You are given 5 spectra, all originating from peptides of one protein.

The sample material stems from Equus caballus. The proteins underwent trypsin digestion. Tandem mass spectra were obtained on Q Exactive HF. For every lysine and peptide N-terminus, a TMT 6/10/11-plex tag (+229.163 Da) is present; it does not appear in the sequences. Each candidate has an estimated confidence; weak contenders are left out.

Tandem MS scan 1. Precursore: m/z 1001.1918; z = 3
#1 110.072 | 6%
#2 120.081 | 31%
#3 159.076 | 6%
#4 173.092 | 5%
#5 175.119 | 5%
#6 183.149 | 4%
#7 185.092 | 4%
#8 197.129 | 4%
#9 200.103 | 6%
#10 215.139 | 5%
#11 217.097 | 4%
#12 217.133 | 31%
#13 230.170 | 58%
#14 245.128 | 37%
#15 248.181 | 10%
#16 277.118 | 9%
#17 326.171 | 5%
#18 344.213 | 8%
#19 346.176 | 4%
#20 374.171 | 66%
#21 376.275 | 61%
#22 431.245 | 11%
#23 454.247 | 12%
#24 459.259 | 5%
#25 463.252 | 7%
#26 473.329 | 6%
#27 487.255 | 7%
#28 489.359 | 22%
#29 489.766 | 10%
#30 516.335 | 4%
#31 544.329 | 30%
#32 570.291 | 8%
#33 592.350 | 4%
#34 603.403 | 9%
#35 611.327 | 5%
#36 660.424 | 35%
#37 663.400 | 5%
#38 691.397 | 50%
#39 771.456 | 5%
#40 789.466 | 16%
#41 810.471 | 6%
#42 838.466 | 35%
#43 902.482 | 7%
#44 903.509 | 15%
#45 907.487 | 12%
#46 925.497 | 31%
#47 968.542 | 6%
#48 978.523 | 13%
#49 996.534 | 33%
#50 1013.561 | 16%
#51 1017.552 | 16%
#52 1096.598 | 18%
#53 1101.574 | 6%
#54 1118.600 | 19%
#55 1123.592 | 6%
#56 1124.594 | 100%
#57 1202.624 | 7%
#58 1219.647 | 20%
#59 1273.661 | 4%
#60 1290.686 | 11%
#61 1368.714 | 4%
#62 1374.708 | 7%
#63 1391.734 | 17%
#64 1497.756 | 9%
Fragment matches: [(376.275, "y1 +K"), (489.359, "y2 +L"), (603.403, "y3 +N"), (660.424, "y4 +G"), (789.466, "y5 +E"), (903.509, "y6 +N"), (1017.552, "y7 +N"), (1118.600, "y8 +T"), (1219.647, "y9 +T"), (1290.686, "y10 +A"), (1391.734, "y11 +T"), (344.213, "b1 +N"), (431.245, "b2 +S"), (544.329, "b3 +L"), (691.397, "b4 +F"), (838.466, "b5 +F"), (925.497, "b6 +S"), (996.534, "b7 +A"), (1124.594, "b8 +Q"), (1368.714, "b10 +PF"), (1497.756, "b11 +E"), (771.456, "y5-H2O"), (1101.574, "y8-NH3"), (1202.624, "y9-NH3"), (1273.661, "y10-NH3"), (1374.708, "y11-NH3"), (907.487, "b6-H2O"), (978.523, "b7-H2O"), (516.335, "a3"), (663.400, "a4"), (810.471, "a5"), (968.542, "a7"), (1096.598, "a8"), (159.076, "int. SA"), (173.092, "int. TA"), (197.129, "int. IT-H2O"), (200.103, "int. AQ"), (215.139, "int. IT"), (217.133, "int. PF-CO"), (245.128, "int. PF"), (277.118, "int. FE"), (374.171, "int. PFE"), (487.255, "int. PFEI"), (120.081, "immonium F"), (230.170, "tag ion")]
Candidate sequences:
#1 NSLFFSAQPFEITATTNNEGNLK | 99%

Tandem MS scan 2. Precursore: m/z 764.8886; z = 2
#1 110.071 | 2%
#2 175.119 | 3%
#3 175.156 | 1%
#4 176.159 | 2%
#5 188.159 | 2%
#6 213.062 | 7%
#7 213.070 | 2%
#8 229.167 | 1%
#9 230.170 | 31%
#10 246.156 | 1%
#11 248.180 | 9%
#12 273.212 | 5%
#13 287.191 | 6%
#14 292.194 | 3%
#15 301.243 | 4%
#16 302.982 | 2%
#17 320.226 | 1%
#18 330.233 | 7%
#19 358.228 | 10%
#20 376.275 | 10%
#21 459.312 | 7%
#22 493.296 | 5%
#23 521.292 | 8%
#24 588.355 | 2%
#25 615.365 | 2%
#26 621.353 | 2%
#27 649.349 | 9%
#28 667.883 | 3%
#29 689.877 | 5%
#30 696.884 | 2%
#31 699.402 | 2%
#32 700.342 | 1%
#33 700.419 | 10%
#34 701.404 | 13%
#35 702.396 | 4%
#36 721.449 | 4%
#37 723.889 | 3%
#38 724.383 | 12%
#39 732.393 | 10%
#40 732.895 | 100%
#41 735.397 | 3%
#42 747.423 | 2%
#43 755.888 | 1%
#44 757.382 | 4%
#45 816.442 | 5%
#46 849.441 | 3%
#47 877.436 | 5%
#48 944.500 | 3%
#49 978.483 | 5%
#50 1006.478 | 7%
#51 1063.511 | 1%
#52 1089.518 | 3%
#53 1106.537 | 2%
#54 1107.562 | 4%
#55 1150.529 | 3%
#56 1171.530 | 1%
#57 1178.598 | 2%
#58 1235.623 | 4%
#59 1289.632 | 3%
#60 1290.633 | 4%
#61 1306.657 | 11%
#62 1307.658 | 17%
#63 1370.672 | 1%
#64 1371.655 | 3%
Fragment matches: [(376.275, "y1 +K"), (287.191, "b1 +G"), (358.228, "b2 +A"), (521.292, "b3 +Y"), (649.349, "b4 +Q"), (877.436, "b6 +NN"), (1006.478, "b7 +E"), (459.312, "y2-CH4SO"), (588.355, "y3-CH4SO"), (702.396, "y4-CH4SO"), (816.442, "y5-CH4SO"), (944.500, "y6-CH4SO"), (1107.562, "y7-CH4SO"), (1178.598, "y8-CH4SO"), (1089.518, "b8-CH4SO"), (330.233, "a2"), (493.296, "a3"), (621.353, "a4"), (849.441, "a6"), (978.483, "a7"), (732.895, "p-CH4SO 2+"), (755.888, "p-H2O 2+"), (230.170, "tag ion")]
Candidate sequences:
#1 GAYQNNEM[+15.9949]K | 99%

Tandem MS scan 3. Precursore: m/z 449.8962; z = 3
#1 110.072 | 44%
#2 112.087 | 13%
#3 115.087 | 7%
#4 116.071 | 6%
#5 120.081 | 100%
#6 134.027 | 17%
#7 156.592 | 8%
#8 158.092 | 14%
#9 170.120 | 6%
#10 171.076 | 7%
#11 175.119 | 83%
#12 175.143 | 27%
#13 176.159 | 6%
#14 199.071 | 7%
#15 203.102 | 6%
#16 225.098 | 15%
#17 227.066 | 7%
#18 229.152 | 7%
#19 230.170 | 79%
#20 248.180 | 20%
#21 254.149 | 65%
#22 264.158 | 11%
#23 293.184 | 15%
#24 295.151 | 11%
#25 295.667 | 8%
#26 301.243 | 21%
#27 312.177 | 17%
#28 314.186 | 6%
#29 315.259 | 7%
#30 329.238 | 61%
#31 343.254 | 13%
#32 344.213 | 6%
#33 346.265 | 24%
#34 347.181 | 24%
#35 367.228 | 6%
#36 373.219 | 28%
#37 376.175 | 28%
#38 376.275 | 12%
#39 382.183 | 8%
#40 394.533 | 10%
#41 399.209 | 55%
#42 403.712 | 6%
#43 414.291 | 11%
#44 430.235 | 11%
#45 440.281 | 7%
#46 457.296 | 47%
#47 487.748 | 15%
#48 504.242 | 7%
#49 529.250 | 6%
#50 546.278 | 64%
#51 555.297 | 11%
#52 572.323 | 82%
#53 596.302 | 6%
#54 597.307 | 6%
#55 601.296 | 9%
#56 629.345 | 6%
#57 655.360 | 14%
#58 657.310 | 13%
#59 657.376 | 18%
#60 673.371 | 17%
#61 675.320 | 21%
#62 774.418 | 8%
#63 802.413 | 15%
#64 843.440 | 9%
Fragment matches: [(175.119, "y1 +R"), (312.177, "y2 +H"), (156.592, "y2 2+"), (399.209, "y3 +S"), (546.278, "y4 +F"), (675.320, "y5 +E"), (329.238, "b1 +V"), (457.296, "b2 +Q"), (572.323, "b3 +D"), (673.371, "b4 +T"), (802.413, "b5 +E"), (158.092, "y1-NH3"), (295.151, "y2-NH3"), (382.183, "y3-NH3"), (529.250, "y4-NH3"), (657.310, "y5-H2O"), (555.297, "b3-NH3"), (655.360, "b4-H2O"), (301.243, "a1"), (774.418, "a5"), (225.098, "int. SH"), (110.072, "immonium H"), (112.087, "immonium R-NH3"), (120.081, "immonium F"), (230.170, "tag ion")]
Candidate sequences:
#1 VQDTEFSHR | 99%

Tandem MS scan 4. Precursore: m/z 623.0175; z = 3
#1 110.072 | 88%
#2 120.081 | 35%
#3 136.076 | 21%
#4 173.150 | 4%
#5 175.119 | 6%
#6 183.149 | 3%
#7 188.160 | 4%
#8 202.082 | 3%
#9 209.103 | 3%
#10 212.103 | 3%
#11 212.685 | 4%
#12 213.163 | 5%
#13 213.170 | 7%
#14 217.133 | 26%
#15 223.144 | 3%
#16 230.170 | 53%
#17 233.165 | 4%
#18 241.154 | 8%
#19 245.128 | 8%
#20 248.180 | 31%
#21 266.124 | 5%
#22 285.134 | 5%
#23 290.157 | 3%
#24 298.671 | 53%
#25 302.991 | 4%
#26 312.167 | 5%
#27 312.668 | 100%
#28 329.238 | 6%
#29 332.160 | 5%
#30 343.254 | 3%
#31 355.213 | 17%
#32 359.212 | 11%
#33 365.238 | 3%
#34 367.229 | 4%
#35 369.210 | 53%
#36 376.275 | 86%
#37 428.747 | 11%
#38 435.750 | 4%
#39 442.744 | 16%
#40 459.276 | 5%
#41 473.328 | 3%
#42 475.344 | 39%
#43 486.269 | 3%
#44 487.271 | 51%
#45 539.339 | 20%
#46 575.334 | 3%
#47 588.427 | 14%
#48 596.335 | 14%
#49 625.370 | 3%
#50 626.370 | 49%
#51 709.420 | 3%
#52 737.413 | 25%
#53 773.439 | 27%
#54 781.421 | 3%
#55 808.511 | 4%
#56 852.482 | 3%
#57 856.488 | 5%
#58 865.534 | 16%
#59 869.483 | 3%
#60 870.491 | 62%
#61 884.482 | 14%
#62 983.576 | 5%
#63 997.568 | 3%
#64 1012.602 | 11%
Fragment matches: [(376.275, "y1 +K"), (539.339, "y2 +Y"), (626.370, "y3 +S"), (773.439, "y4 +F"), (870.491, "y5 +P"), (435.750, "y5 2+"), (983.576, "y6 +L"), (359.212, "b1 +E"), (487.271, "b2 +Q"), (312.668, "b3 2+ +H"), (737.413, "b4 +L"), (369.210, "b4 2+"), (884.482, "b5 +F"), (442.744, "b5 2+"), (997.568, "b6 +L"), (852.482, "y5-H2O"), (459.276, "a2"), (596.335, "a3"), (709.420, "a4"), (856.488, "a5"), (217.133, "int. PF-CO"), (245.128, "int. PF"), (266.124, "int. QH"), (332.160, "int. PFS"), (110.072, "immonium H"), (120.081, "immonium F"), (136.076, "immonium Y"), (230.170, "tag ion")]
Candidate sequences:
#1 EQHLFLPFSYK | 99%

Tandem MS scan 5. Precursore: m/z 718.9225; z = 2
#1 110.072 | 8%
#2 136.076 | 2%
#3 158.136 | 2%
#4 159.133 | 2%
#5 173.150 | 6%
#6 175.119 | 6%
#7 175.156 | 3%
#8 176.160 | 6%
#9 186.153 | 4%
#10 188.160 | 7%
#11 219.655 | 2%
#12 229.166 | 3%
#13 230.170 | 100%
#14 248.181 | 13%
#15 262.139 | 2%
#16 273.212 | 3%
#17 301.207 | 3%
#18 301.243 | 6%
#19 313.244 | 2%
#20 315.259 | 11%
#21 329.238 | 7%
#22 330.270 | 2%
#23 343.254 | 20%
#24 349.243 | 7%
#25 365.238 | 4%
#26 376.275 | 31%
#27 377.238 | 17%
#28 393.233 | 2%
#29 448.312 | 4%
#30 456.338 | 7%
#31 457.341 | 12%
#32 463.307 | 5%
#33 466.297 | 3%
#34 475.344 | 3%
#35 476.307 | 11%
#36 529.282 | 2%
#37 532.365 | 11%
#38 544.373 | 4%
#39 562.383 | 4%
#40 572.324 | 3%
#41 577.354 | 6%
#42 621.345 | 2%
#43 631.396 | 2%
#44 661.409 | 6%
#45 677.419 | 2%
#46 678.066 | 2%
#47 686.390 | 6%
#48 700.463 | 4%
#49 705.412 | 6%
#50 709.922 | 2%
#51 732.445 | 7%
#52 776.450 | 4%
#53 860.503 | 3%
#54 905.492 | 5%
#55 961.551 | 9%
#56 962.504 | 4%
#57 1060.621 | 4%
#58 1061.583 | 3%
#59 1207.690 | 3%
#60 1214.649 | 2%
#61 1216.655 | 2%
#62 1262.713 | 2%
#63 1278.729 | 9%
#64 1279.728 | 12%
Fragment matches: [(376.275, "y1 +K"), (475.344, "y2 +V"), (532.365, "y3 +G"), (661.409, "y4 +E"), (732.445, "y5 +A"), (860.503, "y6 +Q"), (961.551, "y7 +T"), (1060.621, "y8 +V"), (377.238, "b1 +F"), (476.307, "b2 +V"), (577.354, "b3 +T"), (705.412, "b4 +Q"), (776.450, "b5 +A"), (905.492, "b6 +E"), (1061.583, "b8 +GV"), (349.243, "a1"), (448.312, "a2"), (677.419, "a4"), (709.922, "p-H2O 2+"), (230.170, "tag ion")]
Candidate sequences:
#1 FVTQAEGVK | 99%

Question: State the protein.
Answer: Apolipoprotein B (APOB, A0A3Q2HRX3).